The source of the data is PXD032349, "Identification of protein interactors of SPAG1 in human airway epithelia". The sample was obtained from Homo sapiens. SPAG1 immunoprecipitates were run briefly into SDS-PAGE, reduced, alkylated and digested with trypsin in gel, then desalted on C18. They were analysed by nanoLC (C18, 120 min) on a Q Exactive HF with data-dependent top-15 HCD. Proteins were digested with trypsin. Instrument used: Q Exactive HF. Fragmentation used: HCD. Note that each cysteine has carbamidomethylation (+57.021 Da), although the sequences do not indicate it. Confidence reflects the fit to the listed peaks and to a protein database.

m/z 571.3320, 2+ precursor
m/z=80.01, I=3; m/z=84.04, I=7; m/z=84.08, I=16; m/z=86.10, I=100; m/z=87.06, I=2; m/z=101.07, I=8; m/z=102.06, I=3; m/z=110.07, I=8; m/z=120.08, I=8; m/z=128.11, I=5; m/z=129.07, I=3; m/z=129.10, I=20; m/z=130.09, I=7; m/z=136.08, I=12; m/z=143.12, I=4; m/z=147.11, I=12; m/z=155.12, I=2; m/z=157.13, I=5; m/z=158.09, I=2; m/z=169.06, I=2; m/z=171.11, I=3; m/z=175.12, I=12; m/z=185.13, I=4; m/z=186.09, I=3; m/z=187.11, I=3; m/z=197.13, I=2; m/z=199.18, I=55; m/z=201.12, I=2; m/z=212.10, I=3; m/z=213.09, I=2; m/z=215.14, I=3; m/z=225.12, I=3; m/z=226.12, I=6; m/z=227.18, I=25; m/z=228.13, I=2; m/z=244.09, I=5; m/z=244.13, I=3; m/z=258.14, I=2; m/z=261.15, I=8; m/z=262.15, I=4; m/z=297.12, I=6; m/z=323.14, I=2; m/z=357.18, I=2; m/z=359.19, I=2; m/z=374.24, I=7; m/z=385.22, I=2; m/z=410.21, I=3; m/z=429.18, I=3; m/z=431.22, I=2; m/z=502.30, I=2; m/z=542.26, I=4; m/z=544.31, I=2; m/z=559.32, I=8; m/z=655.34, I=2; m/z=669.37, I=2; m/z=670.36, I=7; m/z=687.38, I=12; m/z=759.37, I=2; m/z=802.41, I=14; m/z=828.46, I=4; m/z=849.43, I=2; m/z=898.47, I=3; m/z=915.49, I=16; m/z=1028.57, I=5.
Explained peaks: {"84.04": "immonium Q-NH3", "84.08": "immonium K-NH3", "86.10": "immonium L/I", "87.06": "immonium N", "101.07": "immonium Q", "129.10": "y1-H2O", "130.09": "y1-NH3", "147.11": "y1", "158.09": "int(QG-CO)", "186.09": "int(QG)", "199.18": "a2", "227.18": "b2", "228.13": "int(LN)", "244.09": "int(DQ)", "244.13": "y2-NH3", "261.15": "y2", "357.18": "int(LDQ)", "374.24": "y3", "502.30": "y4", "559.32": "y5", "670.36": "y6-NH3", "687.38": "y6", "802.41": "y7", "898.47": "y8-NH3", "915.49": "y8", "1028.57": "y9"}
Proposed sequence: ILLDQGQLNK
Confidence in the match: 0.99
Mods: none
Monoisotopic mass: 1140.6503 Da
Precursor mass error: -0.7 ppm
Intensity explained: 71%
Cleavages seen: 9 of 9
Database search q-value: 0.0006
Neutral mass: 1140.649 Da
Cleavage: one end was not made by the enzyme
Residues the ladder does not order: none